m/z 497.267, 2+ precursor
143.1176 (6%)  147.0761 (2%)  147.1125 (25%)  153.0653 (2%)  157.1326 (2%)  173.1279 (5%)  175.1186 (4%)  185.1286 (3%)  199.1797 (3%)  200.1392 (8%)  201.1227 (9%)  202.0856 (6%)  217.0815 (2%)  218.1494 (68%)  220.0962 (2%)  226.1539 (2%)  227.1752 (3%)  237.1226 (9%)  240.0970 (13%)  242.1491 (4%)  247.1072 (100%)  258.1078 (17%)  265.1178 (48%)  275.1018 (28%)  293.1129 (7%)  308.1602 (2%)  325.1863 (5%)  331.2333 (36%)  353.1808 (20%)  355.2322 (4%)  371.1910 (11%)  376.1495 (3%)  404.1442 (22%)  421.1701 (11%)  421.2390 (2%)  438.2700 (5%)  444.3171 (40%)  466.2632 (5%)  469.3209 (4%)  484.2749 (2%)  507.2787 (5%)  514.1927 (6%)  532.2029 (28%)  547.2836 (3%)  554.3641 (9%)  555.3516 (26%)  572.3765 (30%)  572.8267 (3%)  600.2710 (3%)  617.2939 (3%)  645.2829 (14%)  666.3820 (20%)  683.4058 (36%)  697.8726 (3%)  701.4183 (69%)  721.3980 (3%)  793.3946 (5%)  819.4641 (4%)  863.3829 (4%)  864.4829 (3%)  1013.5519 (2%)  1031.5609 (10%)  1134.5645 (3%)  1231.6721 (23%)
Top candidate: EYEQLIAK, probability 0.99
Elemental formula: C45H72N10O15
Calculated monoisotopic mass: 992.5179 Da
Protein match: Keratin, type I cytoskeletal 9 (KRT9, P35527)
Protein positions: 329-336
Protein's organism: Homo sapiens
Precursor neutral mass: 992.519 Da
Cleavage: one end was not made by the enzyme
What each peak is: 147.1125 y1 | 218.1494 y2 | 331.2333 y3 | 444.3171 y4 | 572.3765 y5 | 701.4183 y6 | 864.4829 y7 | 293.1129 b2 | 200.1392 y2-H2O | 201.1227 y2-NH3 | 555.3516 y5-NH3 | 683.4058 y6-H2O | 275.1018 b2-H2O | 404.1442 b3-H2O | 532.2029 b4-H2O | 645.2829 b5-H2O | 265.1178 a2 | 157.1326 int IA-CO | 185.1286 int IA | 199.1797 int LI-CO | 227.1752 int LI | 240.0970 int EQ-H2O | 242.1491 int QL | 258.1078 int EQ | 353.1808 int EQL-H2O | 355.2322 int QLI | 371.1910 int EQL | 421.1701 int YEQ | 484.2749 int EQLI

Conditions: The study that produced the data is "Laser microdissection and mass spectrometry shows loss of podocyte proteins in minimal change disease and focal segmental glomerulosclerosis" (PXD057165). The sample comes from Homo sapiens. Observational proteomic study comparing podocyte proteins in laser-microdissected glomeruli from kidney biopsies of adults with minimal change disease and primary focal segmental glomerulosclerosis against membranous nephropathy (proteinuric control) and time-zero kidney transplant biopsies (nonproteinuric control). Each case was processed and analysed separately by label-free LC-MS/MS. Sample details: material: kidney glomeruli (laser-microdissected, FFPE biopsy); clinical group: control (time zero kidney transplant). The digesting enzyme was trypsin. The instrument used was Q Exactive.